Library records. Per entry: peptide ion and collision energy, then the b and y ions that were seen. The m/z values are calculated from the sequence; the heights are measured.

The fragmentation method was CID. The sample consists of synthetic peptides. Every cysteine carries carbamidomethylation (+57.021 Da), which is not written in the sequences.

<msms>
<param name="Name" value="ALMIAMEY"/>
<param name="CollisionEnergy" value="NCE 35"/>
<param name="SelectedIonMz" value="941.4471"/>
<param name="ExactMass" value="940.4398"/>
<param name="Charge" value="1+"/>
<moz>311.124 316.169 429.253 442.164 500.290 513.201 626.285 631.331 757.326 760.373</moz>
<i>200 400 400 300 1899 400 700 4099 500 10000</i>
<ann>"y2" "b3" "b4" "y3" "b5" "y4" "y5" "b6" "y6" "b7"</ann>
</msms>

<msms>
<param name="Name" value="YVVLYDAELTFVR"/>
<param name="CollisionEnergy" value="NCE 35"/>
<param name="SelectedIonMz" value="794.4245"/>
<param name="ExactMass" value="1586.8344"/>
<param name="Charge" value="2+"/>
<moz>263.139 274.187 362.207 421.256 475.292 522.303 557.282 635.388 638.355 663.359 753.382 764.430 824.419 835.467 950.494 953.461 1066.546 1113.557 1167.593 1226.642 1314.662 1325.710 1413.730</moz>
<i>1899 900 2300 5298 1899 5098 200 3000 2300 2200 1400 2600 800 2400 7002 2200 3601 10000 4199 5400 400 3401 1200</i>
<ann>"b2" "y2" "b3" "y3" "b4" "y4" "y9 2+" "y5" "b5" "y11 2+" "b6" "y6" "b7" "y7" "y8" "b8" "b9" "y9" "b10" "y10" "b11" "y11" "b12"</ann>
</msms>

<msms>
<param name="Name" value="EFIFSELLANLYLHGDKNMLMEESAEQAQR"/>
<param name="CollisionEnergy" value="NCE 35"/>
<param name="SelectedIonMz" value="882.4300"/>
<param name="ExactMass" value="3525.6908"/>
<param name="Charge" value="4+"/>
<moz>277.118 303.178 316.162 351.680 374.215 390.202 395.196 459.717 502.273 524.239 537.271 555.596 589.759 612.945 624.303 631.316 646.301 664.347 696.326 702.353 746.042 750.681 753.345 768.843 783.736 788.375 789.385 826.390 827.417 832.890 845.946 850.069 866.429 870.431 874.456 887.763 913.445 918.428 925.458 931.970 942.456 966.135 968.472 979.513 987.444 996.017 997.483 1009.149 1043.986 1046.506 1047.470 1050.551 1051.835 1053.039 1075.514 1084.201 1118.200 1118.559 1125.518 1133.223 1164.594 1175.101 1178.511 1182.060 1239.081 1240.621 1274.600 1277.678 1291.595 1305.143 1369.664 1387.684 1413.180 1422.635 1440.741 1448.698 1513.220 1536.678 1690.884 1862.932</moz>
<i>500 1500 200 300 2100 700 400 400 3701 200 300 100 500 1100 200 9102 200 100 600 4600 400 800 600 300 400 400 5498 1300 1300 700 1400 3201 1100 1200 600 200 1500 2200 2300 1100 1700 700 2600 1100 300 300 8799 1700 1200 7900 7300 1000 1600 600 10000 5898 1400 5498 800 300 300 5200 800 300 300 3899 300 400 200 1100 2600 100 1000 200 1000 1100 600 200 100 200</i>
<ann>"b2" "y2" "y5 2+" "y6 2+" "y3" "b3" "y7 2+" "y8 2+" "y4" "y9 2+" "b4" "y14 3+" "y10 2+" "y16 3+" "b5" "y5" "y11 2+" "b17 3+" "y18 3+" "y6" "b19 3+" "y19 3+" "b6" "y13 2+" "b20 3+" "y20 3+" "y7" "y21 3+" "b21 3+" "y14 2+" "b14 2+" "y22 3+" "b7" "b22 3+" "b15 2+" "y23 3+" "b23 3+" "y8" "y24 3+" "b16 2+" "b24 3+" "b25 3+" "y25 3+" "b8" "y17 2+" "b17 2+" "y26 3+" "b26 3+" "y18 2+" "y27 3+" "y9" "b9" "b27 3+" "b18 2+" "b28 3+" "y28 3+" "b29 3+" "b19 2+" "y19 2+" "y29 3+" "b10" "b20 2+" "y10" "y20 2+" "y21 2+" "b21 2+" "y22 2+" "b11" "y11" "b22 2+" "b23 2+" "y24 2+" "b24 2+" "y12" "b12" "b25 2+" "b26 2+" "y13" "b14" "b16"</ann>
</msms>

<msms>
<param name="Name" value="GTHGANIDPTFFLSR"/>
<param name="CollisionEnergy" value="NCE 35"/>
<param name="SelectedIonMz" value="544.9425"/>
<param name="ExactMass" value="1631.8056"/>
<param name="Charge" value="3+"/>
<moz>175.119 261.655 262.151 296.135 326.164 335.190 353.157 375.235 383.678 385.713 424.194 432.204 434.240 482.728 491.753 522.303 538.237 556.262 629.796 651.321 669.372 686.338 729.854 766.348 770.420 867.472 964.448 982.499</moz>
<i>200 200 500 200 400 600 100 1801 7300 200 200 500 10000 2200 1100 2900 400 2200 1200 1200 1500 2100 300 6299 400 3201 700 200</i>
<ann>"y1" "y4 2+" "y2" "b3" "b7 2+" "y5 2+" "b4" "y3" "b8 2+" "y6 2+" "b5" "b9 2+" "y7 2+" "b10 2+" "y8 2+" "y4" "b6" "b11 2+" "b12 2+" "b7" "y5" "b13 2+" "b14 2+" "b8" "y6" "y7" "b10" "y8"</ann>
</msms>

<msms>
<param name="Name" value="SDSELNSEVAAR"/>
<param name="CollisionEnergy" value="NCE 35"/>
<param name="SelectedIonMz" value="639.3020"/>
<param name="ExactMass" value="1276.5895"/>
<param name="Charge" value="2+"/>
<moz>203.066 246.156 290.098 316.672 317.193 373.693 416.262 419.141 430.235 532.225 538.273 545.304 632.336 646.268 733.300 746.379 859.463 862.342 961.411 988.506 1032.448 1075.538 1103.485</moz>
<i>300 1500 500 200 3899 300 3301 1400 200 2800 3401 2200 4800 400 600 10000 5200 900 1801 1000 1100 900 1000</i>
<ann>"b2" "y2" "b3" "y6 2+" "y3" "y7 2+" "y4" "b4" "y8 2+" "b5" "y10 2+" "y5" "y6" "b6" "b7" "y7" "y8" "b8" "b9" "y9" "b10" "y10" "b11"</ann>
</msms>

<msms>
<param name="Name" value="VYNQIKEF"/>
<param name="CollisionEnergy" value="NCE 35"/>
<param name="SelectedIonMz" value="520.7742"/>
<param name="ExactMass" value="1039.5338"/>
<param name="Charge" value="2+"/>
<moz>166.086 263.139 295.129 373.713 377.182 389.708 423.224 438.235 471.240 505.241 536.308 618.325 664.366 746.420 778.409 875.462 941.473</moz>
<i>1700 3201 1200 200 800 1899 4299 1899 600 2100 2300 4199 1500 2100 10000 5400 400</i>
<ann>"y1" "b2" "y2" "b6 2+" "b3" "y6 2+" "y3" "b7 2+" "y7 2+" "b4" "y4" "b5" "y5" "b6" "y6" "b7" "y7"</ann>
</msms>

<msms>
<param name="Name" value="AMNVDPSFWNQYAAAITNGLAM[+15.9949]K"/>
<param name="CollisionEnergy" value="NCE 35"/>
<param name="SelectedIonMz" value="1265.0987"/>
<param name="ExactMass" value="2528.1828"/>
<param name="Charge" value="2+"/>
<moz>365.185 416.196 478.269 531.223 535.291 538.792 628.276 649.334 684.353 715.308 741.375 750.381 834.414 862.376 863.466 907.948 934.503 951.464 999.991 1005.540 1048.456 1057.504 1076.577 1107.038 1162.499 1164.060 1229.580 1239.640 1290.557 1367.699 1453.620 1481.742 1524.658 1595.695 1666.732 1667.821 1779.816 1814.889 1880.864 1901.921 1994.906 1998.974</moz>
<i>366 244 122 975 975 122 854 610 244 610 244 4390 488 1342 3416 488 3901 732 10000 3779 1951 2561 2805 1097 1219 610 854 2927 488 1586 1586 3538 975 1342 1097 3538 2317 610 366 366 366 2195</i>
<ann>"y3" "b4" "y4" "b5" "y5" "y11 2+" "b6" "y6" "y13 2+" "b7" "y14 2+" "y7" "y15 2+" "b8" "y8" "y16 2+" "y9" "y17 2+" "y18 2+" "y10" "b9" "y19 2+" "y11" "y20 2+" "b10" "y21 2+" "y22 2+" "y12" "b11" "y13" "b12" "y14" "b13" "b14" "b15" "y15" "b16" "y16" "b17" "y17" "b18" "y18"</ann>
</msms>